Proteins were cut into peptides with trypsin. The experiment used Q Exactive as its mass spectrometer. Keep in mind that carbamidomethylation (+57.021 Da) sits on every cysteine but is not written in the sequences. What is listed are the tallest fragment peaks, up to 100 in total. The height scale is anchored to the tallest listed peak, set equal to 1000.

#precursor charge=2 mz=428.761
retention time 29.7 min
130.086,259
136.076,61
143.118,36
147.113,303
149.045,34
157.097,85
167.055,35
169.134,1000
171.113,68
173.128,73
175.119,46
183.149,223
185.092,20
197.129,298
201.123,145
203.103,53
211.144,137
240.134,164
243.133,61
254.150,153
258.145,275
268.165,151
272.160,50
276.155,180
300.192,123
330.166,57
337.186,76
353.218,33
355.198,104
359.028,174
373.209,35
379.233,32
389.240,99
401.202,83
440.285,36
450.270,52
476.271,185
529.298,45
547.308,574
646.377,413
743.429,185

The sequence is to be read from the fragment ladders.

Precursor m/z = 428.761, charge = 2+, neutral mass = 855.507 Da.

Start at 19.018 (water plus a proton) and follow the y series from the C-terminus:
y1 147.113: +128.095 = K
y2 276.155: +129.042 = E
y3 389.240: +113.085 = L/I
y4 476.271: +87.031 = S
y5 547.308: +71.037 = A
y6 646.377: +99.069 = V
y7 743.429: +97.052 = P
From the last y ion up to MH+: 113.09 = L/I

So the match is LPVASLEK, and its mass works out to 855.507 Da. Note that the steps do not separate L from I.

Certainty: 99%
Fragment assignments:
130.086  y1-NH3+
143.118  VA-CO internal
147.113  y1+
169.134  PV-CO internal
171.113  VA internal
173.128  SL-CO internal
183.149  a2+
197.129  PV internal
201.123  SL internal
211.144  b2+
243.133  LE internal
254.150  ASL-H2O internal
258.145  y2-H2O+
268.165  PVA internal
272.160  ASL internal
276.155  y2+
330.166  SLE internal
355.198  PVAS internal
389.240  y3+
401.202  ASLE internal
450.270  b5-H2O+
476.271  y4+
529.298  y5-H2O+
547.308  y5+
646.377  y6+
743.429  y7+